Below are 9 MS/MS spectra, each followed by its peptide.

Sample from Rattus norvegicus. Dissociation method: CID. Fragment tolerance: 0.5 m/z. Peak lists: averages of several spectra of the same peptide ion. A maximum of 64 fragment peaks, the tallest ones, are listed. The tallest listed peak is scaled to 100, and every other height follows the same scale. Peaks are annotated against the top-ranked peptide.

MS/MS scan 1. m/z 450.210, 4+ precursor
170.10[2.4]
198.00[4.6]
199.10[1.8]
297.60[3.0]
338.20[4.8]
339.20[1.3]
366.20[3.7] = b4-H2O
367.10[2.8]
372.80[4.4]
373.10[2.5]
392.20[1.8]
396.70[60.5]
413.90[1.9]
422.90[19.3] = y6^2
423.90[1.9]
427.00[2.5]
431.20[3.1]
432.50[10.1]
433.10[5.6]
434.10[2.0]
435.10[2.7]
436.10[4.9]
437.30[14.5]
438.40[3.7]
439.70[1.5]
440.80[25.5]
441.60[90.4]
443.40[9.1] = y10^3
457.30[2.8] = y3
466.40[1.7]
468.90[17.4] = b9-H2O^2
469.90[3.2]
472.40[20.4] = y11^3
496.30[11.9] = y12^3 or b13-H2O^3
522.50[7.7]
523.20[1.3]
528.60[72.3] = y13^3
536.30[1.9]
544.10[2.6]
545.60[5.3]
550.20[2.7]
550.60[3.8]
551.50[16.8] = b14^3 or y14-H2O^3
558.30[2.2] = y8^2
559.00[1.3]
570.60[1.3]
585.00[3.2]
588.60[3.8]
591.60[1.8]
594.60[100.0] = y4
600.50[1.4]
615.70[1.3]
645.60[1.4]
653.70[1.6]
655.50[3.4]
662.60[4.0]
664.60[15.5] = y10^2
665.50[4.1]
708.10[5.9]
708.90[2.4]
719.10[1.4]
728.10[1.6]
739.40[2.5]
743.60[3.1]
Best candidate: QSPASPDRDYSHYFK
Match confidence: high

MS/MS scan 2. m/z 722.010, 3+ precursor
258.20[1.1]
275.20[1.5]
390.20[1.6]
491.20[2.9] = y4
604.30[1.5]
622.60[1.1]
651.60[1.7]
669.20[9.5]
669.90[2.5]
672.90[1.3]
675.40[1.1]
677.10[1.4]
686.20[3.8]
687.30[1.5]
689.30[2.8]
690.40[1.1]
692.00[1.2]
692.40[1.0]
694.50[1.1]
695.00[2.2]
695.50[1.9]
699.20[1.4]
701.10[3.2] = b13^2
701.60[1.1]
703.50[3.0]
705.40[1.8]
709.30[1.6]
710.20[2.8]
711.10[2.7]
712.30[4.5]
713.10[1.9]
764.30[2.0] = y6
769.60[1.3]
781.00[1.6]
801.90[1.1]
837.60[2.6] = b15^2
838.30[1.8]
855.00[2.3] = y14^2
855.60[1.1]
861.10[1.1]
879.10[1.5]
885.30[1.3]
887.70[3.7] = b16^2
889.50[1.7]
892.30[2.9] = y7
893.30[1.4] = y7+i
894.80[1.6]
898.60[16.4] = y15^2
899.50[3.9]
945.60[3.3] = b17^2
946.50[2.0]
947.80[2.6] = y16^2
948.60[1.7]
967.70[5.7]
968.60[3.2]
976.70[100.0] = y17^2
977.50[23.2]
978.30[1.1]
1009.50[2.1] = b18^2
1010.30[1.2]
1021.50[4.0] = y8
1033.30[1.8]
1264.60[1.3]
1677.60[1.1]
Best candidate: VIGVSNFHSMAEQC[Carbamidomethyl]ITDQK
Match confidence: high

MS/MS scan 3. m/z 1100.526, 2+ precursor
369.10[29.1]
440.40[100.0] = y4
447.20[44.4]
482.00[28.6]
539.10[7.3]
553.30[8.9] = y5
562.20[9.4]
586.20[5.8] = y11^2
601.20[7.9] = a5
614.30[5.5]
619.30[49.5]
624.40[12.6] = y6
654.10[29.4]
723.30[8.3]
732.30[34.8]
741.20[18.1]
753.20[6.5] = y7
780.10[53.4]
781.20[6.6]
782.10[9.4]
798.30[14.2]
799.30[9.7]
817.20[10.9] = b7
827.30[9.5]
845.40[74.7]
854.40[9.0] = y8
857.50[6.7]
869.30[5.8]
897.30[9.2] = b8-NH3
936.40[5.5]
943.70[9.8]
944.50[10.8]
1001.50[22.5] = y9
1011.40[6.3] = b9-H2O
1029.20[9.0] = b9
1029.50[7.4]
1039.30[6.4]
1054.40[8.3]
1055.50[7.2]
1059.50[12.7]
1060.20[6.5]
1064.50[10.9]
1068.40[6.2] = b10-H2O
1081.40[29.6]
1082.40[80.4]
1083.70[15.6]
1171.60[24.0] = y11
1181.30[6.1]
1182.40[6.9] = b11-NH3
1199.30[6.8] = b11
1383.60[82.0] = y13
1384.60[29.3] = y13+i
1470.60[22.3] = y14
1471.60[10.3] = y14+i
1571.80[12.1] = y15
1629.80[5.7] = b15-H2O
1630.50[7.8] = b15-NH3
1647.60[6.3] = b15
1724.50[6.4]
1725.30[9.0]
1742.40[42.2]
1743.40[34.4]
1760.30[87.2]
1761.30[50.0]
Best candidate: QLEEETSPDGIM[Oxidation]TEALPPAR
Match confidence: high

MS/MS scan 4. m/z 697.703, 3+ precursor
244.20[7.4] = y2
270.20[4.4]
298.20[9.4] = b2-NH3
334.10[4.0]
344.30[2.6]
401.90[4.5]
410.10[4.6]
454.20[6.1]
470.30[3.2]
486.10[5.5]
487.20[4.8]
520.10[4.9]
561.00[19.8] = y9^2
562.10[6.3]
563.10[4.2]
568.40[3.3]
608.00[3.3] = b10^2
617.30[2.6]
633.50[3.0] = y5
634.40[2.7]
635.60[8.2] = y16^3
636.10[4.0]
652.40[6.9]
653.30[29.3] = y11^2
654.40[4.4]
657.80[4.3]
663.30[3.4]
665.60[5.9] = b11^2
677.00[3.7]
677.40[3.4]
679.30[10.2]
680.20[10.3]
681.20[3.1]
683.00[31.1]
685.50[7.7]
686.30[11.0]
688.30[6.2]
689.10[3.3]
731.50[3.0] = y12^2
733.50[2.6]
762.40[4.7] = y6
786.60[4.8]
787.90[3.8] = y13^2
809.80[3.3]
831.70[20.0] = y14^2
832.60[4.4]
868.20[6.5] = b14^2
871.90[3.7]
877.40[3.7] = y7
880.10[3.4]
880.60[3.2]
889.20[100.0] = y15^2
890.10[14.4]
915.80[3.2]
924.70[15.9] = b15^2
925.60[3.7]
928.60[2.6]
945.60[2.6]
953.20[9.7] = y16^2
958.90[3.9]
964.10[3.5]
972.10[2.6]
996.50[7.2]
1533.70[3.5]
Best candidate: WKDSLRPSMIDELYLPK
Match confidence: high

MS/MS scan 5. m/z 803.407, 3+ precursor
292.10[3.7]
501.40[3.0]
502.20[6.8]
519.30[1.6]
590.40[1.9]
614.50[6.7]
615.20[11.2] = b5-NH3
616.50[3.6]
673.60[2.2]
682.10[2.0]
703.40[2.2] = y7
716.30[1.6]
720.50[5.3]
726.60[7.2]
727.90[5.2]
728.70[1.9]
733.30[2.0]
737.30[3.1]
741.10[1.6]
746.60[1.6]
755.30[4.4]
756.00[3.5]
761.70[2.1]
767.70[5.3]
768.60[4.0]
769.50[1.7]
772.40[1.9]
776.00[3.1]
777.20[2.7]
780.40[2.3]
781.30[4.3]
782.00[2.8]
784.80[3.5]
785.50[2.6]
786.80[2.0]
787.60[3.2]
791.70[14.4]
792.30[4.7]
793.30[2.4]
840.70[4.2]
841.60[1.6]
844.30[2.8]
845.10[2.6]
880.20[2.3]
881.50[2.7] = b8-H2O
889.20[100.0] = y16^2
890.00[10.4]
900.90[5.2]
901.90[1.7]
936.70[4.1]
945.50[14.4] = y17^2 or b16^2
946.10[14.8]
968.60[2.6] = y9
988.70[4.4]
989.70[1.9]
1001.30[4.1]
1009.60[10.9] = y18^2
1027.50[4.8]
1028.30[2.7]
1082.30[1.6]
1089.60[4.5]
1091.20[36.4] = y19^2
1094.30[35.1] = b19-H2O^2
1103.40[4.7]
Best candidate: QVYQLPGLFC[Carbamidomethyl]YAQHIASIDGK
Match confidence: high

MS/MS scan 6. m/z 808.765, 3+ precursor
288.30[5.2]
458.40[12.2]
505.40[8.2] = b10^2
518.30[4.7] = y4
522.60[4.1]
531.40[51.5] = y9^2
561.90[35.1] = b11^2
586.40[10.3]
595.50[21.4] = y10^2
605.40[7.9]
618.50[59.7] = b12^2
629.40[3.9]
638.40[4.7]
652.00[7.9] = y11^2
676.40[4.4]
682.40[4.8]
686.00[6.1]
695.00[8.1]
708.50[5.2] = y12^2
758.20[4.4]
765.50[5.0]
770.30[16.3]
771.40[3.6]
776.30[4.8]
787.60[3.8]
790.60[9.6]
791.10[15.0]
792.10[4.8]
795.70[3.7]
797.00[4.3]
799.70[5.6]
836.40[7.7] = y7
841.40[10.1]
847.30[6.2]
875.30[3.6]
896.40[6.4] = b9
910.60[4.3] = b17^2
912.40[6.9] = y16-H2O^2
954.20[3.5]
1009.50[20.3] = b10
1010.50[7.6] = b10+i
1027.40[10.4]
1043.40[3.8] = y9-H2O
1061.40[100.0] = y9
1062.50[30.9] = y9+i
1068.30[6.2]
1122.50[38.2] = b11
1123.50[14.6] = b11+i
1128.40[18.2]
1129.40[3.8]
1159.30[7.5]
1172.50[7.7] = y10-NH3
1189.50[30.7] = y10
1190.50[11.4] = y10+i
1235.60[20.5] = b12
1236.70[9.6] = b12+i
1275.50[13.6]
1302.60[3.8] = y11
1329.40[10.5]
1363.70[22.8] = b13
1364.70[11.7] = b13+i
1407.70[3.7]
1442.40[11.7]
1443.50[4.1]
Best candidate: VPLGESVTLLLIQPQC[Carbamidomethyl]ASDLDR
Match confidence: fairly high

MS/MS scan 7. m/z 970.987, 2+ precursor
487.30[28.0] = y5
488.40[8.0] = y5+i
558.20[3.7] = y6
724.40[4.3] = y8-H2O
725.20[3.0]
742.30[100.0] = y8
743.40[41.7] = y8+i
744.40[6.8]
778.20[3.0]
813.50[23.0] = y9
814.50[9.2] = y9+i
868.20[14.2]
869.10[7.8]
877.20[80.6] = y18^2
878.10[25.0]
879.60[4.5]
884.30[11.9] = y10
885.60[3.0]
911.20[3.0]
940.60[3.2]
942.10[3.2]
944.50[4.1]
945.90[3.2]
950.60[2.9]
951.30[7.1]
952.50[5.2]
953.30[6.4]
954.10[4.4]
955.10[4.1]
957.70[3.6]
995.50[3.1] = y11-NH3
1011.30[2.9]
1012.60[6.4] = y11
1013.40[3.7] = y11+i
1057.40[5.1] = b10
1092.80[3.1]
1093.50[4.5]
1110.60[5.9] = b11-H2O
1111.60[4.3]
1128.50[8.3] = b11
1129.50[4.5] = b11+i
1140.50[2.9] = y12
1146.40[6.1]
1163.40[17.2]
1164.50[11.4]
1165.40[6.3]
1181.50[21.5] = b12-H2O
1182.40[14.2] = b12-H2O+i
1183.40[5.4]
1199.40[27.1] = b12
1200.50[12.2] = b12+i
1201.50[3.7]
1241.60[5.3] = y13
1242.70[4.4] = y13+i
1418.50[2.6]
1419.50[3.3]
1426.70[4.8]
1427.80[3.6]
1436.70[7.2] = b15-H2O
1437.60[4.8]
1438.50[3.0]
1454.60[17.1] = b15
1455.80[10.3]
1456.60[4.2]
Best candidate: STPTQGQTQQAAPSAPGSVK
Match confidence: high

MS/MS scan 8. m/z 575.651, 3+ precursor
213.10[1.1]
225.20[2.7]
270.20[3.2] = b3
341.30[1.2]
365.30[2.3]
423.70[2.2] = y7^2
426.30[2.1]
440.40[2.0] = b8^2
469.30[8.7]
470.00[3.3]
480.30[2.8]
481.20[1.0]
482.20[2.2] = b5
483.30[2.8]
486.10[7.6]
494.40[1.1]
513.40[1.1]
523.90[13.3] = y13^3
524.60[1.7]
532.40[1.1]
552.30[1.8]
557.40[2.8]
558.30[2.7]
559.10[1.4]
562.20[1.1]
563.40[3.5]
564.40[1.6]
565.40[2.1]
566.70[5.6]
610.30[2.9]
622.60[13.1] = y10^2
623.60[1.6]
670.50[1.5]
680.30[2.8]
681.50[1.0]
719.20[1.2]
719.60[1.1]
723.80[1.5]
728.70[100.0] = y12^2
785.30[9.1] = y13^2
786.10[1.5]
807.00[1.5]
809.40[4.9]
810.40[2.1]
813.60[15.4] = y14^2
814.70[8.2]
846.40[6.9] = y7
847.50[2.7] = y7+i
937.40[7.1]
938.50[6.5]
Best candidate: VGLPDFHIPDNLFLK
Match confidence: high

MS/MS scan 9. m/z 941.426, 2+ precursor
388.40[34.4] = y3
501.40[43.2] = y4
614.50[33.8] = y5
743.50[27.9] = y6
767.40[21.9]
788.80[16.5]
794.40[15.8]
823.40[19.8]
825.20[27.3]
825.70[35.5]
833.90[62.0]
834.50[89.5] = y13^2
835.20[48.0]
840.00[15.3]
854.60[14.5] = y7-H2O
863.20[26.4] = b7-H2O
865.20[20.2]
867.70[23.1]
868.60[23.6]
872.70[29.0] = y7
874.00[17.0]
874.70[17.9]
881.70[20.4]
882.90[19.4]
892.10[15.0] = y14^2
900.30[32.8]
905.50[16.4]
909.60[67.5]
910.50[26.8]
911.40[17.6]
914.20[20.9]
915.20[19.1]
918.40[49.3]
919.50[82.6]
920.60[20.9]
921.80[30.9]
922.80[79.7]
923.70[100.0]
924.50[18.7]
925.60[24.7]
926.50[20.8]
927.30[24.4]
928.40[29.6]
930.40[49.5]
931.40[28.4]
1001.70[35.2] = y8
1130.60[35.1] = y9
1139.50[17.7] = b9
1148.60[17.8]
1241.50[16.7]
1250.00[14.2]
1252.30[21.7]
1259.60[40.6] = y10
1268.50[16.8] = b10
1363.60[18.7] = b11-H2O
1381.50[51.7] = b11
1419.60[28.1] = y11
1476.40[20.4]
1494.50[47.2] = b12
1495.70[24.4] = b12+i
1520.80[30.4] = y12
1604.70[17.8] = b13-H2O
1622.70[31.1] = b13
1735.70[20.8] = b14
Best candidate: VDM[Oxidation]TC[Carbamidomethyl]EEEEELLQLK
Match confidence: high